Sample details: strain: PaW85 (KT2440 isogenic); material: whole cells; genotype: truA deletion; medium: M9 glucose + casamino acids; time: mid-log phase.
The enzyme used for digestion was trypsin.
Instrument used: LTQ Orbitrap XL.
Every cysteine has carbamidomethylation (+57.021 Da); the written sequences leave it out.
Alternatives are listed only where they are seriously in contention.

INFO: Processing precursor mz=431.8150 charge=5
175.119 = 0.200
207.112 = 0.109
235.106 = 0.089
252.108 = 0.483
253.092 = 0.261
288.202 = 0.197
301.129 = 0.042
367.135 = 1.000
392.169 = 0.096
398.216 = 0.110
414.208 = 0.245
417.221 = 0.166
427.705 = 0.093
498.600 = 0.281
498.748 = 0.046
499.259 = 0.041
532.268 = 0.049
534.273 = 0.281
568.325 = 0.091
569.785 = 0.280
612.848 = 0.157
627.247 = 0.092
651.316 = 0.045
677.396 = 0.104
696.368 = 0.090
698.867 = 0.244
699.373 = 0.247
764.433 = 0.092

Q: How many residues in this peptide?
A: It has 19 residues.

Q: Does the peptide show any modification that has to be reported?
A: No, there is none to report.

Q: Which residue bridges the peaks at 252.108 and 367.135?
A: The separation is 115.027, consistent with aspartate (D) at residue mass 115.027.

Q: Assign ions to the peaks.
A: {"398.216": "y3 +NHK", "568.325": "y5 +AV", "696.368": "y6 +Q", "417.221": "y7++ +H", "498.748": "y8++ +Y", "534.273": "y9++ +A", "569.785": "y10++ +A", "651.316": "y11++ +Y", "252.108": "b3 +GGH", "367.135": "b4 +D", "627.247": "b6 +PY", "427.705": "b8++ +KV", "207.112": "YA-CO internal", "235.106": "YA internal", "253.092": "HD internal", "301.129": "YH internal"}

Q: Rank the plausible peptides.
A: {"GGHDPYKVYAAYHQAVNHK": "99%"}

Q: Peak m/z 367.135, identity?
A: m/z: 367.135 | Ion: b4 | Description: the first 4 residues (GGHD), charge 1+

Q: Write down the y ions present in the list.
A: y3, y5, y6, y7, y8, y9, y10 and y11.

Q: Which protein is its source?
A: Pyruvate dehydrogenase E1 component (aceE, Q88QZ5), residues 356 to 374.